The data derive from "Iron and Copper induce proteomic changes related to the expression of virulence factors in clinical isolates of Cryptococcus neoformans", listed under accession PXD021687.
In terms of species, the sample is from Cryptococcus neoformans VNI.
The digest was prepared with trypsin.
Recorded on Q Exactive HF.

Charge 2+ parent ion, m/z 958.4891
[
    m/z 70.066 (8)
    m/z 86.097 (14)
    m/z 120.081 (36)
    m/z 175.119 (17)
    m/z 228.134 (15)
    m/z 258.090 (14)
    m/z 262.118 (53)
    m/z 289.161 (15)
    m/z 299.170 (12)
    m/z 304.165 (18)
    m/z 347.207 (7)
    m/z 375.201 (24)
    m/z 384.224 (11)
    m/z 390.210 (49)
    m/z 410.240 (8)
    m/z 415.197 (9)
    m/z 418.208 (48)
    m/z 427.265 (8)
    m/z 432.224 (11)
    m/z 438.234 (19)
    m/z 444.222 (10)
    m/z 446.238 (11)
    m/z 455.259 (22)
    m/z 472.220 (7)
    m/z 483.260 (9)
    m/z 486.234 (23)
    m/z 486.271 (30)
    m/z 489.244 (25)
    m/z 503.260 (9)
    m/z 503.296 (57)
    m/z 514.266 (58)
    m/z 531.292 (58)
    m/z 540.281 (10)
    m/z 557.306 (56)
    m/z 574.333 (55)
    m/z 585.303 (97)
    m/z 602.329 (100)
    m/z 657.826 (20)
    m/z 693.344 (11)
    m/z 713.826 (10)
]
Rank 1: GVFNIAPC(cam)PSDALALTNR (almost certain)
Modifications: carbamidomethylation on C8 | Calculated monoisotopic mass: 1914.9622 Da | Cleavages seen: 9 of 17 | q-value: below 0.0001 | Protein match: Vesicular-fusion protein SEC18 (CNAG_06600, J9VW35) | Residues: 120-137 | Organism: Cryptococcus neoformans | Order not shown by the fragments: G1-F3, P7-L13
Explained peaks:
[
    m/z 70.066 (8) [immonium P]
    m/z 86.097 (14) [immonium L/I]
    m/z 120.081 (36) [immonium F]
    m/z 175.119 (17) [y1]
    m/z 228.134 (15) [int NI]
    m/z 258.090 (14) [int PC(cam)]
    m/z 262.118 (53) [int FN]
    m/z 289.161 (15) [y2]
    m/z 299.170 (12) [int NIA]
    m/z 304.165 (18) [b3]
    m/z 347.207 (7) [unassigned]
    m/z 375.201 (24) [int FNI]
    m/z 384.224 (11) [unassigned]
    m/z 390.210 (49) [y3]
    m/z 410.240 (8) [unassigned]
    m/z 415.197 (9) [unassigned]
    m/z 418.208 (48) [b4]
    m/z 427.265 (8) [unassigned]
    m/z 432.224 (11) [unassigned]
    m/z 438.234 (19) [unassigned]
    m/z 444.222 (10) [unassigned]
    m/z 446.238 (11) [int FNIA]
    m/z 455.259 (22) [unassigned]
    m/z 472.220 (7) [unassigned]
    m/z 483.260 (9) [unassigned]
    m/z 486.234 (23) [unassigned]
    m/z 486.271 (30) [y4-NH3]
    m/z 489.244 (25) [unassigned]
    m/z 503.260 (9) [unassigned]
    m/z 503.296 (57) [y4]
    m/z 514.266 (58) [b5-NH3]
    m/z 531.292 (58) [b5]
    m/z 540.281 (10) [unassigned]
    m/z 557.306 (56) [y5-NH3]
    m/z 574.333 (55) [y5]
    m/z 585.303 (97) [b6-NH3]
    m/z 602.329 (100) [b6]
    m/z 657.826 (20) [y12++]
    m/z 693.344 (11) [y13++]
    m/z 713.826 (10) [unassigned]
]